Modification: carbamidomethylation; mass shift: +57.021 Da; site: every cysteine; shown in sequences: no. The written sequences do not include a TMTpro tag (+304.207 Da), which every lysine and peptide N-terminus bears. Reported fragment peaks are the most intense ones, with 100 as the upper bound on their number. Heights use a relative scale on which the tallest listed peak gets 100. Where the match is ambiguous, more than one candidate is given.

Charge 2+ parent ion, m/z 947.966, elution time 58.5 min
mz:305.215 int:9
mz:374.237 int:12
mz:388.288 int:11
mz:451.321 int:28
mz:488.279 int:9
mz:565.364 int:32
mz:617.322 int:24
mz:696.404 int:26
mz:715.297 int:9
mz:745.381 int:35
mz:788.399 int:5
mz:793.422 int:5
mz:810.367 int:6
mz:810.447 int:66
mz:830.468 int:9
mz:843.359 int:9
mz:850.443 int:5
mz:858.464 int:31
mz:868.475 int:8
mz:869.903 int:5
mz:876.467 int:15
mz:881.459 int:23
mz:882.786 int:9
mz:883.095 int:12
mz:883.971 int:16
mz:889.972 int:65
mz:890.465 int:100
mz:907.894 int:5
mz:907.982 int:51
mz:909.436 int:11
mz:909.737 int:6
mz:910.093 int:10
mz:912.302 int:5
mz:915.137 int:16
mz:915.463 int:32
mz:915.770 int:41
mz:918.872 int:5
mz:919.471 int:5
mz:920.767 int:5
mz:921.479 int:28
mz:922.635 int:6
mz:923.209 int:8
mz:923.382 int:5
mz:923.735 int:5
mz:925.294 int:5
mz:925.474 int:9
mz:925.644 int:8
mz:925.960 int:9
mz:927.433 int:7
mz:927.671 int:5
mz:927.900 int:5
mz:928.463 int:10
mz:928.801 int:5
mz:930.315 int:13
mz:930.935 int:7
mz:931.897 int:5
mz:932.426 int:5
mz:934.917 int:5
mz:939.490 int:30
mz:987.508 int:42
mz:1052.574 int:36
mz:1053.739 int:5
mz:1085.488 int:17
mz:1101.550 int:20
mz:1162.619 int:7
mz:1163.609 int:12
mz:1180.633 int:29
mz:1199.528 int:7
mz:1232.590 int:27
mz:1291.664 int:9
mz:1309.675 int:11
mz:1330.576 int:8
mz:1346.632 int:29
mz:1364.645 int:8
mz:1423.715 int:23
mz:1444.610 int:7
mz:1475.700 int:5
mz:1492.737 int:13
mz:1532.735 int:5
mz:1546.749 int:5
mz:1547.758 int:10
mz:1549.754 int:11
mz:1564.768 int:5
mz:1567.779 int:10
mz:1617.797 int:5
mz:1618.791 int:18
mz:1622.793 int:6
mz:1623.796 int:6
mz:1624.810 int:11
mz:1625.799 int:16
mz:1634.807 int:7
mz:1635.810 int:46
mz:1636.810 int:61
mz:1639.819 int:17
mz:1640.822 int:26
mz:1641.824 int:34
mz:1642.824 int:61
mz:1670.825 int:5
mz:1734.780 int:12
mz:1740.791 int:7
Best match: S(ph)NEQIENMNK
ID confidence: high, 99%
Other candidates: -
Share of listed intensity explained: 38%; Backbone bonds with an ion: 9 of 9; Protein: SNF2 helicase, putative (PF3D7_0624600, C6KT82); Location: 2453-2462; Measured neutral mass: 1893.917 Da
Explained peaks: {"tag ion": 305.215, "y1": 451.321, "b2-H3PO4": 488.279, "y2": 565.364, "b3-H3PO4": 617.322, "y3": 696.404, "b3": 715.297, "b4-H3PO4": 745.381, "y4-NH3": 793.422, "y4": 810.447, "b4": 843.359, "b5-H3PO4": 858.464, "y5-H2O": 921.479, "y5": 939.490, "b6-H3PO4": 987.508, "y6": 1052.574, "b6": 1085.488, "b7-H3PO4": 1101.550, "y7-H2O": 1162.619, "y7-NH3": 1163.609, "y7": 1180.633, "b7": 1199.528, "b8-H3PO4": 1232.590, "y8-H2O": 1291.664, "y8": 1309.675, "b8": 1330.576, "b9-H3PO4": 1346.632, "y9": 1423.715, "b9": 1444.610}

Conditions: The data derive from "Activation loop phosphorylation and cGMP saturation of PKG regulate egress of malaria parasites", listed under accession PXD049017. Organism: Plasmodium falciparum 3D7. Sample conditions: strain: 3D7; material: schizonts; treatment: compound 2 for 2 h then washout for 15 min; extract: phosphopeptides (SMOAC TiO2 and Fe-NTA), high pH reversed-phase fraction; tmt mix: PKG-GFP control, pkg T695A and pkg T695E lines (rapamycin treated), 3 biological x 2 technical replicates; fraction: 4. Protease: trypsin. MS/MS on Orbitrap Eclipse, fragmentation by CID.